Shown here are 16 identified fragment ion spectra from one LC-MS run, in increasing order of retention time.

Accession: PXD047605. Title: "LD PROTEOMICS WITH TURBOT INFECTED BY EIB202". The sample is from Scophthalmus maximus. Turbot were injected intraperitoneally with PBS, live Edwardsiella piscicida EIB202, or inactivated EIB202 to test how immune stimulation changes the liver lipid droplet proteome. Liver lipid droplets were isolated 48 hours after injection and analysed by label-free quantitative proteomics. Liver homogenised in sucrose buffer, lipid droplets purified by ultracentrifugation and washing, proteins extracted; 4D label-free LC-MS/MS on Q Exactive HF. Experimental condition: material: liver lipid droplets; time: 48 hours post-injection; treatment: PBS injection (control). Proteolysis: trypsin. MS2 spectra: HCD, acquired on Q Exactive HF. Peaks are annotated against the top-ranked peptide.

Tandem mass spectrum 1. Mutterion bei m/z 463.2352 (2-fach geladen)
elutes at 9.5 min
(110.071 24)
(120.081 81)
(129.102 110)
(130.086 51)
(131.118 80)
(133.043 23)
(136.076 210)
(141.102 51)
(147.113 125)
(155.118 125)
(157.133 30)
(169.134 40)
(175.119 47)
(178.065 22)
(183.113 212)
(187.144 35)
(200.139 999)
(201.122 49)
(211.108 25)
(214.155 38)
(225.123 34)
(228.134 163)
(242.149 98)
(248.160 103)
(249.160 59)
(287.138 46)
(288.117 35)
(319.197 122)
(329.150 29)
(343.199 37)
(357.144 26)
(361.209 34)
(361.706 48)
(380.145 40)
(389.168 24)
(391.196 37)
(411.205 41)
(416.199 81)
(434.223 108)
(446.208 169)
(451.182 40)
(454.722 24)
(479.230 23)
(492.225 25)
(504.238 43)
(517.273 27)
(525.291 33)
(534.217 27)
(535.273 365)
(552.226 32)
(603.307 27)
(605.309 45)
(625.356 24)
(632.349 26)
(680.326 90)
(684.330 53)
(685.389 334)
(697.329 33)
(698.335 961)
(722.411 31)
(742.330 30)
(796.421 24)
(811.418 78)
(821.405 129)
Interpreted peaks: 147.11 (y1), 248.16 (y2), 319.20 (y3), 434.22 (y4), 535.27 (y5), 698.34 (y6), 811.42 (y7), 228.13 (b2), 391.20 (b3), 129.10 (y1-H2O), 130.09 (y1-NH3), 680.33 (y6-H2O), 211.11 (b2-NH3), 200.14 (a2), 454.72 (precursor-NH3^2), 288.12 (internal TDA), 380.15 (internal YTD), 389.17 (internal TDAT), 451.18 (internal YTDA), 136.08 (Imm-Y)
Peptide call: NLYTDATK
Match confidence: very high
Order not shown by the fragments: none

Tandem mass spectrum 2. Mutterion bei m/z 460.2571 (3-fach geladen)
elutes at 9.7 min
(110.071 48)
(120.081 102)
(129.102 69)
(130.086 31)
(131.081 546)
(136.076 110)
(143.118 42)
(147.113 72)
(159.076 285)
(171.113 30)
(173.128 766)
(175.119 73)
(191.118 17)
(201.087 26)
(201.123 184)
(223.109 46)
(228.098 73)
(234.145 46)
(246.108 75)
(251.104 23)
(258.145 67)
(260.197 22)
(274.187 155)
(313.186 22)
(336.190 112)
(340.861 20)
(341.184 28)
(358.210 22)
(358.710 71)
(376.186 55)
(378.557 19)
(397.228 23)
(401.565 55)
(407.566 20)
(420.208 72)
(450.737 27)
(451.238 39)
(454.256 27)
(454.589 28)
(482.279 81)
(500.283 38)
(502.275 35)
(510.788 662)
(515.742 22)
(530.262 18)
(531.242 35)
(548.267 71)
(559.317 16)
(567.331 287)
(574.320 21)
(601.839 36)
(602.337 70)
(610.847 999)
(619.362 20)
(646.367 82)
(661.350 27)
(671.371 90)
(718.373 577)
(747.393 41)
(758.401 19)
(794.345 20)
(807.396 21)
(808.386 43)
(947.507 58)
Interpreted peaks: 175.12 (y1), 274.19 (y2), 500.28 (y4), 397.23 (y6^2), 482.28 (y8^2), 510.79 (y9^2), 567.33 (y10^2), 378.56 (y10^3), 610.85 (y11^2), 407.57 (y11^3), 646.37 (y12^2), 159.08 (b2), 246.11 (b3), 502.28 (y9-NH3^2), 601.84 (y11-H2O^2), 602.34 (y11-NH3^2), 228.10 (b3-H2O), 341.18 (b4-H2O), 131.08 (a2), 454.26 (precursor-H2O^3), 143.12 (internal LG-CO), 171.11 (internal LG), 173.13 (internal SL-CO), 201.12 (internal SL), 258.15 (internal SLG), 110.07 (Imm-H), 454.59 (precursor-H2O^3 isotope)
Peptide call: SASLGGLHRPEVR
Match confidence: very high
Order not shown by the fragments: G6-L7, H8-R9, P10-E11

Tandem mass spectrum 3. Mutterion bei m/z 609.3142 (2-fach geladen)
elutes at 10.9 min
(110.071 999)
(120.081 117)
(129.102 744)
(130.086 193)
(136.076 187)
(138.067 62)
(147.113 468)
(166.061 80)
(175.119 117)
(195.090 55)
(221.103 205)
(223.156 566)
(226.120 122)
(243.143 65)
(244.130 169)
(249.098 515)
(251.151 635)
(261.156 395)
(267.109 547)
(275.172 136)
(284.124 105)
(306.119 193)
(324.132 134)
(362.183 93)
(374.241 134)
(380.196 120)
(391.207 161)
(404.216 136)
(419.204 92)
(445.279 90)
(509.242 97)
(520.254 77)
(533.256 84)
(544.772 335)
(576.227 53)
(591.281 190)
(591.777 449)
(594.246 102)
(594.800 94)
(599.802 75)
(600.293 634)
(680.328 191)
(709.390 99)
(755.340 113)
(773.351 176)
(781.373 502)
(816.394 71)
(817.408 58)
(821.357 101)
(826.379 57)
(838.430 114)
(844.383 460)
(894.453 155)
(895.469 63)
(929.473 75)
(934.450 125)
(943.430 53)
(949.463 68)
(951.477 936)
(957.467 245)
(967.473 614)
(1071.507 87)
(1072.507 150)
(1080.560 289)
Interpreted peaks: 147.11 (y1), 261.16 (y2), 374.24 (y3), 445.28 (y4), 709.39 (y6), 838.43 (y7), 967.47 (y8), 1080.56 (y9), 251.15 (b2), 380.20 (b3), 509.24 (b4), 773.35 (b6), 844.38 (b7), 957.47 (b8), 1071.51 (b9), 129.10 (y1-H2O), 130.09 (y1-NH3), 244.13 (y2-NH3), 949.46 (y8-H2O), 362.18 (b3-H2O), 755.34 (b6-H2O), 826.38 (b7-H2O), 223.16 (a2), 816.39 (a7), 929.47 (a8), 110.07 (Imm-H), 136.08 (Imm-Y)
Peptide call: HLEETYALNK
Match confidence: very high
Order not shown by the fragments: T5-Y6
Likely co-fragmented peptide: EHGITFEEGAK (2+), giving 267.11 (b2), 275.17 (y3), 324.13 (b3), 404.22 (y4), 533.26 (y5), 680.33 (y6), 781.37 (y7), 894.45 (y8), 951.48 (y9)

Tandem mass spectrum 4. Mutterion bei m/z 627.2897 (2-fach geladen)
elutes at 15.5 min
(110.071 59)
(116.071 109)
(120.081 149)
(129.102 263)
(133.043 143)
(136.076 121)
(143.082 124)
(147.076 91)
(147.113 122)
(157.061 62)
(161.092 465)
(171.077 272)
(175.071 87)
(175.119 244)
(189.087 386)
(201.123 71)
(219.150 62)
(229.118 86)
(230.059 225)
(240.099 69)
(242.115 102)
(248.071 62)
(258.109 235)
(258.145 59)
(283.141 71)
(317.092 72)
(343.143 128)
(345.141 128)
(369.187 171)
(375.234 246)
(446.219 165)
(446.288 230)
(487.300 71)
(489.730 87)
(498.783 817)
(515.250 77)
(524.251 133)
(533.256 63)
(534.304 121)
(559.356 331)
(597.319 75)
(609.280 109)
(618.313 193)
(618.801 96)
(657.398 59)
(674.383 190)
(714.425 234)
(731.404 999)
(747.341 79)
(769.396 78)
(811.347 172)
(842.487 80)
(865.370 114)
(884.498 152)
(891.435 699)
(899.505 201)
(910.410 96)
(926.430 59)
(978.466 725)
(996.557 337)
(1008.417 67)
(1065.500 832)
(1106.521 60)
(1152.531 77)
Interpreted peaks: 175.12 (y1), 375.23 (y3), 559.36 (y5), 674.38 (y6), 731.40 (y7), 891.44 (y8), 446.22 (y8^2), 978.47 (y9), 1065.50 (y10), 533.26 (y10^2), 1152.53 (y11), 189.09 (b2), 524.25 (y10-H2O^2), 171.08 (b2-H2O), 258.11 (b3-H2O), 345.14 (b4-H2O), 161.09 (a2), 147.08 (internal SS-CO), 157.06 (internal SS-H2O), 175.07 (internal SS), 201.12 (internal SL), 229.12 (internal DL), 230.06 (internal SC(cam)-H2O), 248.07 (internal SC(cam)), 133.04 (Imm-C(cam))
Peptide call: TSSSC(cam)GDLASLR
Match confidence: high
Order not shown by the fragments: L8-A9, S10-L11

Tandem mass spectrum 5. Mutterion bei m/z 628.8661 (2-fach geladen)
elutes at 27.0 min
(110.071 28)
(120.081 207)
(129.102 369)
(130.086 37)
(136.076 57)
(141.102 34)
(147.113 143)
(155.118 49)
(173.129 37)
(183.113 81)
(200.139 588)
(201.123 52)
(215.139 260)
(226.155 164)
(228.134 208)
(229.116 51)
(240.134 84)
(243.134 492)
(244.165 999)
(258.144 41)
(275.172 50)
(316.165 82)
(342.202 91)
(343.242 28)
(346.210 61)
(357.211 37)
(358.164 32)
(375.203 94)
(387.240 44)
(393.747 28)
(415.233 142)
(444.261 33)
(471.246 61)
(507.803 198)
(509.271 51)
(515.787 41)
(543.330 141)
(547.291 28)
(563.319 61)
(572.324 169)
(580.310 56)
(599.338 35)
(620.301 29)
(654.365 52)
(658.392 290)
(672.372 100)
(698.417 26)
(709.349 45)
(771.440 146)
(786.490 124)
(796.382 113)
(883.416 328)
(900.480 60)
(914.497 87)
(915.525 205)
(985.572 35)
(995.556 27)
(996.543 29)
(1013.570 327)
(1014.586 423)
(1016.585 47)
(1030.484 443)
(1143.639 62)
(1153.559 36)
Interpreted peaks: 147.11 (y1), 244.17 (y2), 658.39 (y6), 786.49 (y7), 393.75 (y7^2), 915.53 (y8), 507.80 (y9^2), 1143.64 (y10), 572.32 (y10^2), 243.13 (b2), 342.20 (b3), 471.25 (b4), 599.34 (b5), 914.50 (b8), 1013.57 (b9), 129.10 (y1-H2O), 130.09 (y1-NH3), 226.16 (y2-H2O), 563.32 (y10-H2O^2), 995.56 (b9-H2O), 996.54 (b9-NH3), 215.14 (a2), 985.57 (a9), 201.12 (internal EV-CO), 229.12 (internal EV), 240.13 (internal EK-H2O), 258.14 (internal EK), 316.17 (internal PFA), 357.21 (internal VEK), 415.23 (internal PFAV), 444.26 (internal KPFA), 120.08 (Imm-F)
Peptide call: IEVEKPFAVPK
Match confidence: very high
Order not shown by the fragments: P6-A8

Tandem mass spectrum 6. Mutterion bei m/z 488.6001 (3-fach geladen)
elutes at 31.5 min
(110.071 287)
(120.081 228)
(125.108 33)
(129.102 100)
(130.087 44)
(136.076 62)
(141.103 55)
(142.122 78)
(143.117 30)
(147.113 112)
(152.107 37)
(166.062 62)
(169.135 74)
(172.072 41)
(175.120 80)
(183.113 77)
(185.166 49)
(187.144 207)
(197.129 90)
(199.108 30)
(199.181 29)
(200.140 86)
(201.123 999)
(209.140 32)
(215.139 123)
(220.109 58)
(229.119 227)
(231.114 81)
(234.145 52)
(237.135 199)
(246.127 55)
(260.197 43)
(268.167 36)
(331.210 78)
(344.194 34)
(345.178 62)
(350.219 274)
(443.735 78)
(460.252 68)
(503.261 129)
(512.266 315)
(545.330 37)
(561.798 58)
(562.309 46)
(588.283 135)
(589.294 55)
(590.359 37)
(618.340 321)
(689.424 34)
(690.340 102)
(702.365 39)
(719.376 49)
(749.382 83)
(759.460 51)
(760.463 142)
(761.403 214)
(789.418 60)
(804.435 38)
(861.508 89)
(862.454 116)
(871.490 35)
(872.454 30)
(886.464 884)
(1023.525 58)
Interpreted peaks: 175.12 (y1), 331.21 (y3), 460.25 (y4), 589.29 (y5), 690.34 (y6), 789.42 (y7), 886.46 (y8), 443.74 (y8^2), 1023.53 (y9), 512.27 (y9^2), 561.80 (y10^2), 618.34 (y11^2), 229.12 (b2), 503.26 (y9-H2O^2), 201.12 (a2), 169.14 (internal PV-CO), 197.13 (internal PV), 209.14 (internal VH-CO), 237.14 (internal VH), 350.22 (internal LVH), 110.07 (Imm-H)
Peptide call: DLLVHPVTEEGVR
Match confidence: very high
Order not shown by the fragments: D1-L2, G11-V12

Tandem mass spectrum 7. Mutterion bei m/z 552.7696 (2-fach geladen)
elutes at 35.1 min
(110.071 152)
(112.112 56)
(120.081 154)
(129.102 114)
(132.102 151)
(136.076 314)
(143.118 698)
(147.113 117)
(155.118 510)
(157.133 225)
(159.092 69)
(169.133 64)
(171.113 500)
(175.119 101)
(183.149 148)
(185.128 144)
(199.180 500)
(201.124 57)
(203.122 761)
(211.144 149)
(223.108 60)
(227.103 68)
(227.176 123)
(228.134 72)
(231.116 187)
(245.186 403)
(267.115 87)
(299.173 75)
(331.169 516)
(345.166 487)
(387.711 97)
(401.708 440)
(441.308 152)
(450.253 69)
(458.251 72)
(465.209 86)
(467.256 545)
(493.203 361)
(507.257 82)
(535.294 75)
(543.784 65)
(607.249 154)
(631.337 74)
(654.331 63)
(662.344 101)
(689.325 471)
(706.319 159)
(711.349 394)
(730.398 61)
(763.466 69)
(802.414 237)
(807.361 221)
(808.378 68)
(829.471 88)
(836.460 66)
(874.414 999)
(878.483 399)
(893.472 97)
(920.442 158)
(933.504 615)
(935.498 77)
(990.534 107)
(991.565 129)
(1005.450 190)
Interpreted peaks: 147.11 (y1), 507.26 (y4), 654.33 (y5), 711.35 (y6), 874.41 (y7), 1005.45 (y8), 231.12 (b2), 129.10 (y1-H2O), 203.12 (a2), 120.08 (Imm-F), 136.08 (Imm-Y)
Peptide call: VMYGFC(cam)SLK
Match confidence: high
Order not shown by the fragments: C6-L8

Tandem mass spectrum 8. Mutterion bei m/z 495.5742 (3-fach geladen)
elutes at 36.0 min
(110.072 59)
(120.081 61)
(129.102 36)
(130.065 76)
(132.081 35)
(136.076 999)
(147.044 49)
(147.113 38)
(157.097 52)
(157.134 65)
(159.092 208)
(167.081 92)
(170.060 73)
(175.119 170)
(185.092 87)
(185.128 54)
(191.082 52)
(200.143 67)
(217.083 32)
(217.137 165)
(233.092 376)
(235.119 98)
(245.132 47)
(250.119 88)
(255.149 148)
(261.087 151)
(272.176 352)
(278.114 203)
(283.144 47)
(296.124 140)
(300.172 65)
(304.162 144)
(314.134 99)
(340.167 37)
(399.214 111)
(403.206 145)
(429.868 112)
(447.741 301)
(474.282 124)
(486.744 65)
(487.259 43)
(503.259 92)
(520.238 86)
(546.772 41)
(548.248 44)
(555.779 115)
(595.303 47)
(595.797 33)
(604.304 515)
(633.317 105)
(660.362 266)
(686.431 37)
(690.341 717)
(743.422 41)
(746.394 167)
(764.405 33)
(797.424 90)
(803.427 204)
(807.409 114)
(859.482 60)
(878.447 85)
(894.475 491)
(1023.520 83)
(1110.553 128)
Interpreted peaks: 175.12 (y1), 474.28 (y3), 660.36 (y4), 797.42 (y5), 399.21 (y5^2), 894.48 (y6), 447.74 (y6^2), 1023.52 (y7), 1110.55 (y8), 555.78 (y8^2), 604.30 (y9^2), 403.21 (y9^3), 278.11 (b2), 503.26 (y7-H2O^2), 546.77 (y8-H2O^2), 595.30 (y9-H2O^2), 595.80 (y9-NH3^2), 261.09 (b2-NH3), 250.12 (a2), 157.10 (internal PS-CO), 167.08 (internal PS-H2O), 185.09 (internal PS), 217.08 (internal SE), 235.12 (internal PH), 272.18 (internal WI-CO), 296.12 (internal PSE-H2O), 300.17 (internal WI), 314.13 (internal PSE), 548.25 (internal PSEPH), 110.07 (Imm-H), 136.08 (Imm-Y), 159.09 (Imm-W)
Peptide call: YNPSEPHWWIR
Match confidence: very high
Order not shown by the fragments: Y1-N2, W9-I10

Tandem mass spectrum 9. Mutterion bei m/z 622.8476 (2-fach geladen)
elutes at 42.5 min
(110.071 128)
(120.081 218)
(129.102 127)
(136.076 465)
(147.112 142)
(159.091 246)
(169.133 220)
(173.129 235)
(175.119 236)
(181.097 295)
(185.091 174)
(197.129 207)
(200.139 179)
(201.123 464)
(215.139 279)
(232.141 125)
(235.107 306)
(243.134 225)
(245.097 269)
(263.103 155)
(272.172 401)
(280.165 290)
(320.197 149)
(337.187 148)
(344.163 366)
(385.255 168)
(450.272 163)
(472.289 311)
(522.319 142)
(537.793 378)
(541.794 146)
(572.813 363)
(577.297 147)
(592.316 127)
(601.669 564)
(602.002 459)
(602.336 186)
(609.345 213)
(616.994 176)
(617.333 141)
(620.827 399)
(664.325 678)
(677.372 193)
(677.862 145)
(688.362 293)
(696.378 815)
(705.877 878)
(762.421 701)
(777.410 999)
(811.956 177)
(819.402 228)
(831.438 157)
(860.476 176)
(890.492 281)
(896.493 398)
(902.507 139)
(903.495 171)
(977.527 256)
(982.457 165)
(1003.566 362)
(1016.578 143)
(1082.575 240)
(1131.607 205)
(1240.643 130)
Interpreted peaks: 175.12 (y1), 577.30 (y5), 664.33 (y6), 777.41 (y7), 890.49 (y8), 977.53 (y9), 537.79 (y10^2), 1131.61 (y11), 337.19 (b4-H2O), 450.27 (b5-H2O)
Peptide call: IGPSILSSDLSR
Match confidence: very high
Order not shown by the fragments: S8-S11

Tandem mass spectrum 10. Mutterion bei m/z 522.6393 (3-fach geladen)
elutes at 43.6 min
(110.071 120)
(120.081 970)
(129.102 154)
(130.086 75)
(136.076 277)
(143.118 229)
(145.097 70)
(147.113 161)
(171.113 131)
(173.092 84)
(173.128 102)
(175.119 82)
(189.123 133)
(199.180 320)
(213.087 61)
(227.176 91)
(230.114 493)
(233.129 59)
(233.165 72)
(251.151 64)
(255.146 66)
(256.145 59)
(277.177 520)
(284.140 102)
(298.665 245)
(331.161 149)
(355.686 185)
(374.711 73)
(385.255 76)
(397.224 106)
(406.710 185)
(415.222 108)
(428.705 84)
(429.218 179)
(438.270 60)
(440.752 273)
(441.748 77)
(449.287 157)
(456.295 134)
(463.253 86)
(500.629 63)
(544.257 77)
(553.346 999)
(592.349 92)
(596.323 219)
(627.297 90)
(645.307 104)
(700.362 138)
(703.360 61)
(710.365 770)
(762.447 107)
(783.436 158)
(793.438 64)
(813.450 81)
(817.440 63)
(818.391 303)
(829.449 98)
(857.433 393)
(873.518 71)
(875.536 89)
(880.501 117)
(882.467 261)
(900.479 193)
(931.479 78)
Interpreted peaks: 175.12 (y1), 385.26 (y3), 456.30 (y4), 553.35 (y5), 277.18 (y5^2), 700.36 (b6), 813.45 (b7), 900.48 (b8), 255.15 (y2-NH3), 882.47 (b8-H2O), 415.22 (internal VDIS)
Peptide call: KTQQVDISIPALPR
Match confidence: very high
Order not shown by the fragments: K1-D6, L12-P13

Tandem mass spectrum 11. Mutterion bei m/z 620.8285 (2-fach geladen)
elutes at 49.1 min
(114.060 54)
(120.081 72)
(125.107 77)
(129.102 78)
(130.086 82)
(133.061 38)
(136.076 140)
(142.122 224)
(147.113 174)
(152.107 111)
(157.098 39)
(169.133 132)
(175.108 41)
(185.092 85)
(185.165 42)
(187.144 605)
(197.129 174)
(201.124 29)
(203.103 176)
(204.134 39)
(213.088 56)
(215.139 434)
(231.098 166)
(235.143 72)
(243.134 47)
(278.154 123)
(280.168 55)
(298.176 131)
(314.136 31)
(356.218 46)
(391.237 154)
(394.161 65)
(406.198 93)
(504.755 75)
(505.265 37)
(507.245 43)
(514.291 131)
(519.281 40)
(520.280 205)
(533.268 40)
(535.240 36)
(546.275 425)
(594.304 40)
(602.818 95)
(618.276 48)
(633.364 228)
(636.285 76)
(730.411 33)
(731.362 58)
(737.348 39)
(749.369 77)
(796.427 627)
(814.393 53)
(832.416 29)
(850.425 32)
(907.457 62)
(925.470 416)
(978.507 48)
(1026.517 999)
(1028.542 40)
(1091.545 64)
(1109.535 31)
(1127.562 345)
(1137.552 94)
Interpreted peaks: 147.11 (y1), 278.15 (y2), 391.24 (y3), 520.28 (y4), 633.36 (y5), 796.43 (y6), 925.47 (y7), 1026.52 (y8), 1127.56 (y9), 215.14 (b2), 850.43 (b7), 129.10 (y1-H2O), 130.09 (y1-NH3), 907.46 (y7-H2O), 504.76 (y8-H2O^2), 197.13 (b2-H2O), 298.18 (b3-H2O), 832.42 (b7-H2O), 187.14 (a2), 175.11 (internal TT-CO), 185.09 (internal TT-H2O), 203.10 (internal TT), 213.09 (internal TE-H2O), 231.10 (internal TE), 243.13 (internal LE), 356.22 (internal LEL), 394.16 (internal TEY), 406.20 (internal EYL), 507.25 (internal TEYL), 519.28 (internal YLEL), 535.24 (internal EYLE), 136.08 (Imm-Y)
Peptide call: LTTEYLELMK
Match confidence: very high
Order not shown by the fragments: none

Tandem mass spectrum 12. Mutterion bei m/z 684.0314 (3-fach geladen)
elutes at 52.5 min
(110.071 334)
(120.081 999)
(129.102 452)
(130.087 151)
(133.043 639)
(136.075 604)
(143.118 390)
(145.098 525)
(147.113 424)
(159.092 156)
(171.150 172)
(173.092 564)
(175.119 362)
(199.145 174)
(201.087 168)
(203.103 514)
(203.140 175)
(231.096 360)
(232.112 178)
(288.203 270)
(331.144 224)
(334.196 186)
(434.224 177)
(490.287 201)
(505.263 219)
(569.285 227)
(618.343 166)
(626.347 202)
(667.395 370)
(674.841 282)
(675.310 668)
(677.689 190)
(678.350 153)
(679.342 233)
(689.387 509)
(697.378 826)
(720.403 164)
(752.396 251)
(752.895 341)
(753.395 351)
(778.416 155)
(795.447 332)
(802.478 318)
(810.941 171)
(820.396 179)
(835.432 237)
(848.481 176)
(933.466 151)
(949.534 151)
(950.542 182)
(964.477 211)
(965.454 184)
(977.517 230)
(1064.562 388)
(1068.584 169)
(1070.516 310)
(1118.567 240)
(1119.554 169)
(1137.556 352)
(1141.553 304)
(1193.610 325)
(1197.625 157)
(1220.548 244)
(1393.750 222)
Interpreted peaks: 175.12 (y1), 288.20 (y2), 1068.58 (y9), 1197.63 (y10), 1393.75 (y12), 697.38 (y12^2), 810.94 (y14^2), 331.14 (b3), 752.40 (y13-H2O^2), 752.90 (y13-NH3^2), 143.12 (a2), 678.35 (precursor-NH3^3), 110.07 (Imm-H), 133.04 (Imm-C(cam)), 753.40 (y13-NH3^2 isotope)
Peptide call: GLC(cam)VVQPVENLSHESLIR
Match confidence: high
Order not shown by the fragments: G1-C3, V5-Q6, P7-V8, N10-L16

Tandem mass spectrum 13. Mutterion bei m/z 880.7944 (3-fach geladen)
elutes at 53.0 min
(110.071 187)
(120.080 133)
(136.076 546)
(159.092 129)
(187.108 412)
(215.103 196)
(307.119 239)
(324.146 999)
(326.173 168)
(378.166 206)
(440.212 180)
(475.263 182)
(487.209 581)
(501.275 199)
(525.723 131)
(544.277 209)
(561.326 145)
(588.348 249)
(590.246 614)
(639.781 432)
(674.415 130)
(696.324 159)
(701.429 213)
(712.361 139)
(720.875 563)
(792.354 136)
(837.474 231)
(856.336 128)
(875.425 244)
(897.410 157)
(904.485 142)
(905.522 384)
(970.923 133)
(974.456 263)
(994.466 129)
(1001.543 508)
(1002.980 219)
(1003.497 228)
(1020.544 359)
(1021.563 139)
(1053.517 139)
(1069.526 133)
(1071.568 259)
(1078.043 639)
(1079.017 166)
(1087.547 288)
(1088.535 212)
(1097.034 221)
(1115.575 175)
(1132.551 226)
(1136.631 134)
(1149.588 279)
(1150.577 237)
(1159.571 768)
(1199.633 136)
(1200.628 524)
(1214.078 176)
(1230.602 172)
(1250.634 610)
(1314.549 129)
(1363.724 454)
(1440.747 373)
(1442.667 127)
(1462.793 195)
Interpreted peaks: 904.49 (y9), 1001.54 (y10), 501.28 (y10^2), 1115.58 (y11), 1230.60 (y12), 1440.75 (y14), 720.88 (y14^2), 974.46 (b9), 1087.55 (b10), 544.28 (b10^2), 1200.63 (b11), 712.36 (y14-NH3^2), 1069.53 (b10-H2O), 1136.63 (b11-CH4SO), 326.17 (internal PLD), 440.21 (internal PLDN)
Peptide call: M(ox)GLANKDEVLLPLDNPSGNITGTVR
Match confidence: high
Order not shown by the fragments: M1-V9, P12-L13, S17-R25
Likely co-fragmented peptide: DVYASTPNHDDVQQSFYLAETLK (3+), giving 215.10 (b2), 378.17 (b3), 561.33 (y5), 837.47 (y7), 1071.57 (y9), 1199.63 (y10)

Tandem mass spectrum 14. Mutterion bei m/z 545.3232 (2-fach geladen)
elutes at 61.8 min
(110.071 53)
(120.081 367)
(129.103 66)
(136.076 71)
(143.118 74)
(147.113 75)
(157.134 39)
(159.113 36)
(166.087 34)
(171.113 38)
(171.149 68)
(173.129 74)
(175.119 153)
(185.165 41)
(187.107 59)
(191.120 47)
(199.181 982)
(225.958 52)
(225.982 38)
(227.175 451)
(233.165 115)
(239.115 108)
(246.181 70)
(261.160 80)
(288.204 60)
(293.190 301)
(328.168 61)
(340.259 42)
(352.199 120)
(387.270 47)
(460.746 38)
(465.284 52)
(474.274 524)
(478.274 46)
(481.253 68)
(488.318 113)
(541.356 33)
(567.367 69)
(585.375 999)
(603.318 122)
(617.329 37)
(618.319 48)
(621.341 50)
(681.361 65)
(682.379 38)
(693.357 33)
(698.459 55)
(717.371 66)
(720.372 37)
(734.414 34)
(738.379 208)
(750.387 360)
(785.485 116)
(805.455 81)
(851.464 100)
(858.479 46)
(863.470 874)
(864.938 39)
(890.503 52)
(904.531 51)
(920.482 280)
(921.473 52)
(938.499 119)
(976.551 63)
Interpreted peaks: 147.11 (y1), 246.18 (y2), 474.27 (y4), 603.32 (y5), 750.39 (y6), 863.47 (y7), 976.55 (y8), 227.18 (b2), 340.26 (b3), 129.10 (y1-H2O), 199.18 (a2), 233.17 (internal LF-CO), 261.16 (internal LF), 328.17 (internal PMV), 120.08 (Imm-F)
Peptide call: LILFEPMVK
Match confidence: very high
Order not shown by the fragments: P6-M7
Likely co-fragmented peptide: THLLTDGLSIPTVLR (3+), giving 175.12 (y1), 239.12 (b2), 288.20 (y2), 352.20 (b3), 387.27 (y3), 465.28 (b4), 488.32 (y4), 585.38 (y5), 681.36 (b6), 698.46 (y6), 738.38 (b7), 785.49 (y7), 851.46 (b8), 938.50 (b9)

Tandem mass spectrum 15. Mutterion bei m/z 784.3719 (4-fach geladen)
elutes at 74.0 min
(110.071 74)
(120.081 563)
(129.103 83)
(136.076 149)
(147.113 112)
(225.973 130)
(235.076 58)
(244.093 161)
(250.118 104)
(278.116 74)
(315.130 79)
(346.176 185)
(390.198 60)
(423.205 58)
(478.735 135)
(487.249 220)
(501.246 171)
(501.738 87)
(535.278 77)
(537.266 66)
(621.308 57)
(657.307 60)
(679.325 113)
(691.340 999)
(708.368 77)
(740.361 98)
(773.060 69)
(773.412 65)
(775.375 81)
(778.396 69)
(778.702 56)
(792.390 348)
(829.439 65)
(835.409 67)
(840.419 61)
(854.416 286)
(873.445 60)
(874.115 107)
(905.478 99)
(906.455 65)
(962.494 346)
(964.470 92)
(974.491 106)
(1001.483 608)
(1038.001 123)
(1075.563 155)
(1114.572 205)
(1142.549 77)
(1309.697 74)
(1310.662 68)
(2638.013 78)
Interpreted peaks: 147.11 (y1), 390.20 (y3), 537.27 (y4), 691.34 (y6), 346.18 (y6^2), 792.39 (y7), 905.48 (y8), 962.49 (y9), 854.42 (b8), 1001.48 (b9), 501.25 (b9^2), 1114.57 (b10), 679.33 (b12^2), 129.10 (a2), 235.08 (internal M(ox)S), 244.09 (internal EN), 315.13 (internal NEA), 110.07 (Imm-H), 120.08 (Imm-F), 136.08 (Imm-Y)
Peptide call: GVFHGIENFINEASYM(ox)SM(ox)LGLTPGFQDK
Match confidence: high
Order not shown by the fragments: G1-N8, N11-E12, A13-L19, P23-G24, Q26-D27

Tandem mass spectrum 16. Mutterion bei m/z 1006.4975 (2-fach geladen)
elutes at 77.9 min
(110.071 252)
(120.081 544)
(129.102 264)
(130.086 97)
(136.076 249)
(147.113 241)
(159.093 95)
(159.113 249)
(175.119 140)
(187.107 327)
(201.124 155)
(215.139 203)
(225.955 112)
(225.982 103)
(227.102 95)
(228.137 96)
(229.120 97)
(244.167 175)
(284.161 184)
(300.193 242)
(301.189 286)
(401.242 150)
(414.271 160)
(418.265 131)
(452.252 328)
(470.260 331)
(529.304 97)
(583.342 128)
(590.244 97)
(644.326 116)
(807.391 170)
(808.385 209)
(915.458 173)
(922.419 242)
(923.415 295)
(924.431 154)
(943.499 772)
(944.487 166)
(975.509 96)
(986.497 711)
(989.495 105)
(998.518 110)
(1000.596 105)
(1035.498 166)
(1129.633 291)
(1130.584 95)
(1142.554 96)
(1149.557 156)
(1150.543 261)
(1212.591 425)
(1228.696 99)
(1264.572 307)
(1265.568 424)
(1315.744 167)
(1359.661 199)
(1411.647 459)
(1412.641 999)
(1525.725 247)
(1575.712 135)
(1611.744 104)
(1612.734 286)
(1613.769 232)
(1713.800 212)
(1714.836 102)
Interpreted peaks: 147.11 (y1), 244.17 (y2), 301.19 (y3), 414.27 (y4), 529.30 (y5), 644.33 (y6), 807.39 (y7), 922.42 (y8), 1035.50 (y9), 1149.56 (y10), 1264.57 (y11), 1411.65 (y12), 1611.74 (y14), 187.11 (b2), 300.19 (b3), 401.24 (b4), 129.10 (y1-H2O), 130.09 (y1-NH3), 284.16 (y3-NH3), 470.26 (b5-H2O), 583.34 (b6-H2O), 159.11 (a2), 120.08 (Imm-F), 136.08 (Imm-Y), 1265.57 (y11 isotope)
Peptide call: SVITSIFDNLDYDDIGPK
Match confidence: very high
Order not shown by the fragments: S1-V2, S5-I6